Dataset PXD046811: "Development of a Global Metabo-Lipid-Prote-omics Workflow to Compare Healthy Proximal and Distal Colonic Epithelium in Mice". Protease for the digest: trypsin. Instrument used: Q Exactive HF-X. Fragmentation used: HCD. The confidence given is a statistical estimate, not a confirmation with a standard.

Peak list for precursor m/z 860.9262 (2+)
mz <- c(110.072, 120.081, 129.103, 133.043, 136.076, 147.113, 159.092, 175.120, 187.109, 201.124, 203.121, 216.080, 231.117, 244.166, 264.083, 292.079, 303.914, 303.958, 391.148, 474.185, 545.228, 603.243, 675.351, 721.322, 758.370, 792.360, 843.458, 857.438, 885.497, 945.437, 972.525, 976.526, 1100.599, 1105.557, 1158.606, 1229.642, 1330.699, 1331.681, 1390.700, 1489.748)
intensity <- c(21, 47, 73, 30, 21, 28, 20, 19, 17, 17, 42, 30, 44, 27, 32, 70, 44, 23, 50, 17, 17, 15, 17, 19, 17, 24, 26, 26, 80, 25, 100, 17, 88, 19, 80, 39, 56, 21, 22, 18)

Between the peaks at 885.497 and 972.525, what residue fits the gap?
A residue mass of 87.032, that of serine (S), matches the observed gap of 87.028.

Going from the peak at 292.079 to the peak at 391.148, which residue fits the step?
Delta = 99.069; match: valine (V) (residue mass 99.068).

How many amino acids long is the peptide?
15 residues in total.

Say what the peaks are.
a1 at 133.043, imm W at 159.092, y1 at 175.120, internal-VT at 201.124, internal-MV-CO at 203.121, internal-MV at 231.117, a2 at 264.083, b2 at 292.079, b3 at 391.148, b4-H2O at 474.185, b5-H2O at 545.228, y6 at 675.351, y8 at 885.497, y9 at 972.525, y10 at 1158.606, y11 at 1229.642, y12 at 1330.699

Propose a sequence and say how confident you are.
#1 C(cam)MVTAWSPIGGSLWR, 90%

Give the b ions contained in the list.
b2 and b3.

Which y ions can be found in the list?
y1, y6, y8, y9, y10, y11 and y12.